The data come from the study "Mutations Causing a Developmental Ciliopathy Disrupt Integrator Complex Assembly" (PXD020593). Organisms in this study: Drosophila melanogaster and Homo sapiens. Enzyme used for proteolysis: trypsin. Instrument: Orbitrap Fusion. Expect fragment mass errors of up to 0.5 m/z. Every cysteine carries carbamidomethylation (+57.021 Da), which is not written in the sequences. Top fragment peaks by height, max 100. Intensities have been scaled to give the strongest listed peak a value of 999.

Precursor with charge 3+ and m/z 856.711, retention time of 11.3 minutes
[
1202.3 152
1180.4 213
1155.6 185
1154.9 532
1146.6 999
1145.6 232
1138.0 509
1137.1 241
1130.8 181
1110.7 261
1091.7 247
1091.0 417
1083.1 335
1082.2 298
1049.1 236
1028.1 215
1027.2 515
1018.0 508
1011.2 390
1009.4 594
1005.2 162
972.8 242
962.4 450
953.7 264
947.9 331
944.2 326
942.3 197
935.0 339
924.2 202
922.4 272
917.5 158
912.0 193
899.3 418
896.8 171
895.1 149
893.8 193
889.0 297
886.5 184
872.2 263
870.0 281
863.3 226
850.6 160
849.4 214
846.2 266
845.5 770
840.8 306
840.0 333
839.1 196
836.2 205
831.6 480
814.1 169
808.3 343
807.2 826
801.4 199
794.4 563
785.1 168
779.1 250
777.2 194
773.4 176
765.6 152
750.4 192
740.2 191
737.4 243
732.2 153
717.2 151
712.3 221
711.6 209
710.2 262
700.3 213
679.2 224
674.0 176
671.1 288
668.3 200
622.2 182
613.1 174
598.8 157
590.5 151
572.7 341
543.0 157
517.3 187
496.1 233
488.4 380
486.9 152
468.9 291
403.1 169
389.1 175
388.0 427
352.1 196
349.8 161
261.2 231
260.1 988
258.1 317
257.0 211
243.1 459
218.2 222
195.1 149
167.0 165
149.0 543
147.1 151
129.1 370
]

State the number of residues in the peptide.
Number of residues: 21.

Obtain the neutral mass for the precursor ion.
2567.111 Da; that is (m/z − 1.00728) times 3.

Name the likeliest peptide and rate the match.
* MQQEEQDQEQDKEKDEFNAAK - 0.99

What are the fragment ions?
{"129.1": "y1-H2O+", "147.1": "y1+", "218.2": "y2+", "260.1": "b2+", "388.0": "b3+", "403.1": "y4+", "517.3": "b4+", "590.5": "y10++", "712.3": "y12++", "794.4": "y7+", "840.8": "y14++", "922.4": "y8+", "1091.0": "y18++", "1154.9": "y19++"}

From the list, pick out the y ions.
y1, y2, y4, y7, y8, y10, y12, y14, y18 and y19.

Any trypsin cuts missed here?
It contains 2, located after K12 and K14.

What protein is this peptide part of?
FI03643p (polybromo-RA, B7FNJ0, Drosophila melanogaster), residues 919 to 939 (other genes whose proteins hold it: 1).

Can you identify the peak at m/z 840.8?
You are looking at y14++ at m/z 840.8, which corresponds to the last 14 residues (QEQDKEKDEFNAAK), charge 2+.